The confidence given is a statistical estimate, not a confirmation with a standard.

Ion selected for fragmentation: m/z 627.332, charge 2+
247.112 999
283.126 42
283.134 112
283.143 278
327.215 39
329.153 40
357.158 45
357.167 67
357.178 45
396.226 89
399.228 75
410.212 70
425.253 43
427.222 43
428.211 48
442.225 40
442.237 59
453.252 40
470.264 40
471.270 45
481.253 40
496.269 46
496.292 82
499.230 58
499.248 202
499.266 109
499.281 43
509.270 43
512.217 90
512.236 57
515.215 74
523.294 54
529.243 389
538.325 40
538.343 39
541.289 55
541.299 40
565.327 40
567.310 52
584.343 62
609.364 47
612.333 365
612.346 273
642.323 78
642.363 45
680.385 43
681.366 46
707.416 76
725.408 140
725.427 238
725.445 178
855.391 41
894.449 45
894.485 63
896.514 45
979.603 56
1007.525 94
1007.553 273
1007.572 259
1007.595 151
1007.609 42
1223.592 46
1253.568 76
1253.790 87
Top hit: IGLDAAALPGQPM
Conf.: 99%
Modified residues: none | Formula: C55H92N14O17S | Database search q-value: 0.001
Peaks accounted for: 247.112 is y2, 529.243 is y5, 612.333 is b7, 283.143 is internal PGQ, 1007.553 is b11, 725.427 is b8, 512.217 is y5-NH3, 396.226 is internal LPGQ, 642.323 is y6, 707.416 is b8-H2O, 399.228 is b4, 584.343 is a7, 523.294 is b6-H2O, 357.158 is y3-H2O, 357.178 is internal GLDA, 541.299 is b6, 470.264 is b5

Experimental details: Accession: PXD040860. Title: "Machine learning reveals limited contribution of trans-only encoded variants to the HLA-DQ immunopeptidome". Biological source: Homo sapiens. Digestion enzyme: none used. Analysis was carried out on TripleTOF 5600.